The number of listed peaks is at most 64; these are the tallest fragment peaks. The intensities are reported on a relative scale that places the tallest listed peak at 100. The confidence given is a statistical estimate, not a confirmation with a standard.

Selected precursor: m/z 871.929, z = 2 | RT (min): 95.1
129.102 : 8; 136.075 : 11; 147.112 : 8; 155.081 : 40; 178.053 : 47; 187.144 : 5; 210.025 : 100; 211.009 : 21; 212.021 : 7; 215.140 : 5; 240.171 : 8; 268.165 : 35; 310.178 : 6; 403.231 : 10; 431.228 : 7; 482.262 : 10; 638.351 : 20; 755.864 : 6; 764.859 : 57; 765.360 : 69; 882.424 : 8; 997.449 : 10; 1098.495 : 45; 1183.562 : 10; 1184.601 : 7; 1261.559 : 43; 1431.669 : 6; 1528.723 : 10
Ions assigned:
147.112: y1 +K
310.178: y2 +Y
482.262: y4 +AT
638.351: y6 +GV
882.424: y8 +EN(deam)
997.449: y9 +D
1098.495: y10 +T
1261.559: y11 +Y
1431.669: y13 +GL
1528.723: y14 +P
764.859: y14++
215.140: b2 +IT
129.102: y1-H2O
755.864: y14-H2O++
187.144: a2
155.081: int. PG
268.165: int. PGL
431.228: int. PGLY
136.075: imm(Y)
765.360: y14++ iso1
Shortlist:
- ITPGLYTDEN(deam)GVATYK (prob. 0.98)
Matched intensity: 66% | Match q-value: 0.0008 | Measured neutral mass: 1741.843 Da

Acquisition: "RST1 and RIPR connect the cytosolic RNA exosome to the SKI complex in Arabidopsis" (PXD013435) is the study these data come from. The sample was obtained from Arabidopsis thaliana. Sample details: strain: Col-0; material: flower buds. The protease used was trypsin. Source instrument: Q Exactive.